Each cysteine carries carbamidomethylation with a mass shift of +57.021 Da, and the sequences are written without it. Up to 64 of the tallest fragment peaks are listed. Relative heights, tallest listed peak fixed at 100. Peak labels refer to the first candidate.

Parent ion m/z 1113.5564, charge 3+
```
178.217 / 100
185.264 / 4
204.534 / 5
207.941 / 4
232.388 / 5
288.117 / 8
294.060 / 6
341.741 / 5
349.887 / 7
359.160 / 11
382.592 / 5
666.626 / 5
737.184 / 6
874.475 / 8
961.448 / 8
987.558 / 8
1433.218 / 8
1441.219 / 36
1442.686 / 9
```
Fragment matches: 874.48 = y7+, 987.56 = y8+, 1441.22 = y24++, 288.12 = b3+, 359.16 = b4+
Best hit: SEAAVPPWVDTNDEETIQQQILALSADK[+114.0429]R 60%

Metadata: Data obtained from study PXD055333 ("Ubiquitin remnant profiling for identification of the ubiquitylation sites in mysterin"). The sample was taken from Homo sapiens. Proteins were digested with trypsin. Instrument = Orbitrap Fusion Lumos; fragmentation = HCD.